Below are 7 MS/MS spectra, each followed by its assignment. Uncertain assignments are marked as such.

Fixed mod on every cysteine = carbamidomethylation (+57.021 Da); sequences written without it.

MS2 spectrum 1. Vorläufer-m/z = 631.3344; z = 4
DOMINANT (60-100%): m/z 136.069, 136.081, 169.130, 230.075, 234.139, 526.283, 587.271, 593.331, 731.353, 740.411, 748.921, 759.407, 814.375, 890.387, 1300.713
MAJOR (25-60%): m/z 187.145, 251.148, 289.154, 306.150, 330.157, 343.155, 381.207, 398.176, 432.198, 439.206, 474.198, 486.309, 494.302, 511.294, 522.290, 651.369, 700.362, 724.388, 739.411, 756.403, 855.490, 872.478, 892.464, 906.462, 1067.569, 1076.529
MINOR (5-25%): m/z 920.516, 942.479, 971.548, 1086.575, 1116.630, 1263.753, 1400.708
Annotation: 234.14 -> y2 | 381.21 -> y3 | 494.30 -> y4 | 759.41 -> y6 | 872.48 -> y7 | 971.55 -> y8 | 1086.58 -> y9 | 1300.71 -> y11 | 748.92 -> y13^2 | 700.36 -> b6 | 740.41 -> y13-NH3^2 | 942.48 -> b16-NH3^2 | 343.16 -> int(IDN) | 474.20 -> int(IDNM) | 526.28 -> int(PVTLD)
Top hit: IIIDNMYYPVTLDVLHQIFSK - 0.90

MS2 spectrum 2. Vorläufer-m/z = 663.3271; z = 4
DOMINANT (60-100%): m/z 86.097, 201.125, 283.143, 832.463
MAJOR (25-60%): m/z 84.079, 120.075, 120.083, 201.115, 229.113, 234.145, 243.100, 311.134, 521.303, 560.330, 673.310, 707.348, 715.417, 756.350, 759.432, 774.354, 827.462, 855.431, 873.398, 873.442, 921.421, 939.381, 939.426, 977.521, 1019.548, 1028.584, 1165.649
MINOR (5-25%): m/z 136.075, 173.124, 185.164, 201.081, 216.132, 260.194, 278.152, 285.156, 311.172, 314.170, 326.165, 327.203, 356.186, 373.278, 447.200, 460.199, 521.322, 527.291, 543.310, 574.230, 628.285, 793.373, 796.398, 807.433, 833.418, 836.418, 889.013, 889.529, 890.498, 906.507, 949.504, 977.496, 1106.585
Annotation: 234.15 -> y2 | 560.33 -> y5 | 759.43 -> y7 | 906.51 -> y8 | 1106.59 -> y10 | 311.13 -> b2 | 833.42 -> b7 | 216.13 -> y2-H2O | 543.31 -> y5-NH3 | 836.42 -> y16-NH3^2 | 283.14 -> a2 | 327.20 -> int(NVL) | 86.10 -> immonium L/I | 120.08 -> immonium F | 136.08 -> immonium Y
Top hit: FYVPPTQEDGVDPVEAFAQNVLSK - 0.90

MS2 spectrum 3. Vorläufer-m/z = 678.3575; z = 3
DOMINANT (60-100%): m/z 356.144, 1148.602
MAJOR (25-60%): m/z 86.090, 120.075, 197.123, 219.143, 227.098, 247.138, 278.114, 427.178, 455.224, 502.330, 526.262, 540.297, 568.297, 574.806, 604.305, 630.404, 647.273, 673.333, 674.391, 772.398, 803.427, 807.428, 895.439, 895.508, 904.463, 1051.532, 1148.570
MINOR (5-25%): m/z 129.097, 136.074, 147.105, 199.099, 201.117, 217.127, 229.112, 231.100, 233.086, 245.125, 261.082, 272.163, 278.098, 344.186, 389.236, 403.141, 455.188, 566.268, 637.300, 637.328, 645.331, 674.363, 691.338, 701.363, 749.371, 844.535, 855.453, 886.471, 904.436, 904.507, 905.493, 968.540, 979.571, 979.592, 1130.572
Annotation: 389.24 -> y3 | 502.33 -> y4 | 674.36 -> y6 | 803.43 -> y7 | 904.46 -> y8 | 1051.53 -> y9 | 526.26 -> y9^2 | 1148.57 -> y10 | 574.81 -> y10^2 | 772.40 -> b7 | 1130.57 -> y10-H2O
Top hit: FVAPEEVLPFTEGDILEK - 0.90

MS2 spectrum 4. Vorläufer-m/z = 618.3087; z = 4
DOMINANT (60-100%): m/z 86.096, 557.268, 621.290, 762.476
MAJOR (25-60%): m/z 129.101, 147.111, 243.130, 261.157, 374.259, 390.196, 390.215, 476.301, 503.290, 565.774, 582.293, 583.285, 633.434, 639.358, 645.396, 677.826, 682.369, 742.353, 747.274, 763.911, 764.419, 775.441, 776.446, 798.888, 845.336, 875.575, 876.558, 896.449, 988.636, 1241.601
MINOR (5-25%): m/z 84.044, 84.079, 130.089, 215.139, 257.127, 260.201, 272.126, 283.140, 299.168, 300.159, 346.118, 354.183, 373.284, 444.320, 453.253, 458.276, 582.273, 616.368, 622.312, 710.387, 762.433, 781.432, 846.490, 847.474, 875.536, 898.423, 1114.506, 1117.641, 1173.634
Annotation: 147.11 -> y1 | 260.20 -> y2 | 373.28 -> y3 | 444.32 -> y4 | 775.44 -> y7 | 846.49 -> y8 | 1173.63 -> y11 | 763.91 -> y16^2 | 299.17 -> b3 | 845.34 -> b8 | 129.10 -> y1-H2O | 130.09 -> y1-NH3 | 84.04 -> immonium E-H2O | 84.08 -> immonium K-NH3 | 86.10 -> immonium L/I | 764.42 -> y16^2+i
Top hit: NAIDDGCVVPGAGAVEVAMAEALIK - 0.90

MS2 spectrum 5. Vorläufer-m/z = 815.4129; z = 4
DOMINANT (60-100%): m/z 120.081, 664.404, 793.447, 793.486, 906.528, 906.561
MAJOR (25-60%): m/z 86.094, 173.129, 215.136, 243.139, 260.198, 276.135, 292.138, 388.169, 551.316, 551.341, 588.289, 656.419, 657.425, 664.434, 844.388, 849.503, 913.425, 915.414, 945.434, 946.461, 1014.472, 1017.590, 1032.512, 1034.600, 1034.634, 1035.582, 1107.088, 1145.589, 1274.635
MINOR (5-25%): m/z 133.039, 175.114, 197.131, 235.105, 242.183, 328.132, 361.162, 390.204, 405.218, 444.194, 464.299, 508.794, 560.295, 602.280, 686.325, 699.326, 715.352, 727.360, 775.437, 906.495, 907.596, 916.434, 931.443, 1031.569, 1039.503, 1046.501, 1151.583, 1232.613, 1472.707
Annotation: 260.20 -> y2 | 551.32 -> y5 | 664.40 -> y6 | 793.45 -> y7 | 906.53 -> y8 | 1034.60 -> y9 | 361.16 -> b3 | 588.29 -> b5 | 1046.50 -> b9 | 931.44 -> b17^2 | 775.44 -> y7-H2O | 508.79 -> y9-H2O^2 | 699.33 -> b6-H2O | 173.13 -> a2 | 388.17 -> int(LCN) | 405.22 -> int(ISGF) | 86.09 -> immonium L/I | 120.08 -> immonium F
Top hit: SLCNLEESITSAGRDDLESFQLEISGFLK - 0.90

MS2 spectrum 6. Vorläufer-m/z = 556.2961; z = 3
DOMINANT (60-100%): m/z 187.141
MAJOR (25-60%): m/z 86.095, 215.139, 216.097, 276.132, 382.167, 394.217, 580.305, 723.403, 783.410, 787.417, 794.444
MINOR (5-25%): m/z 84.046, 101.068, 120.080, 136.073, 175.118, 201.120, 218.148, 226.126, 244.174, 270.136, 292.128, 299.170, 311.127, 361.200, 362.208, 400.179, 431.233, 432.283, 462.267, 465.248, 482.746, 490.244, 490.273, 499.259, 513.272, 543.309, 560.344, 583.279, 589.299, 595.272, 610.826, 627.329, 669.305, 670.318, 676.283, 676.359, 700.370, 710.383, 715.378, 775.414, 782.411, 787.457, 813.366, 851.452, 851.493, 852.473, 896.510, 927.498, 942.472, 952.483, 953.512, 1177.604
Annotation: 218.15 -> y2 | 432.28 -> y4 | 560.34 -> y5 | 723.40 -> y6 | 794.44 -> y7 | 851.45 -> y8 | 1177.60 -> y11 | 783.41 -> y14^2 | 215.14 -> b2 | 362.21 -> b3 | 490.27 -> b4 | 715.38 -> b6 | 201.12 -> y2-NH3 | 543.31 -> y5-NH3 | 580.31 -> y11-H2O^2 | 187.14 -> a2 | 462.27 -> a4 | 292.13 -> int(GAY) | 84.05 -> immonium Q-NH3 | 86.10 -> immonium L/I | 120.08 -> immonium F | 136.07 -> immonium Y
Top hit: TLFQPQTGAYQTLAK - 0.99

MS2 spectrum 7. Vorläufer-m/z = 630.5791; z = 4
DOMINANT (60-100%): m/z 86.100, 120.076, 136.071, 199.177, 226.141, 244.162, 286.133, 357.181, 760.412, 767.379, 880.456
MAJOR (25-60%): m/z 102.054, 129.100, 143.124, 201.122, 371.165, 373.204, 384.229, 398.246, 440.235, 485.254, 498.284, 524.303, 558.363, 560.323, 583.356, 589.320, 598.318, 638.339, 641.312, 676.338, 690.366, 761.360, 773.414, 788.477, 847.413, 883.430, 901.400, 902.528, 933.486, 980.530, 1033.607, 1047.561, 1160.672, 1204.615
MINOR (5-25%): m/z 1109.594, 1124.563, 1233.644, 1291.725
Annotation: 1047.56 -> y10 | 524.30 -> y10^2 | 1160.67 -> y11
Top hit: TYSFLTAVQGGSFILSSSGSQLIR - 0.60

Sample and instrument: The sample originates from Homo sapiens. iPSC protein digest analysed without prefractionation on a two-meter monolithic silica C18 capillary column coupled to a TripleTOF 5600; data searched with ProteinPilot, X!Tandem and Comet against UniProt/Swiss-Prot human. Digest: trypsin. MS/MS acquired on TripleTOF 5600.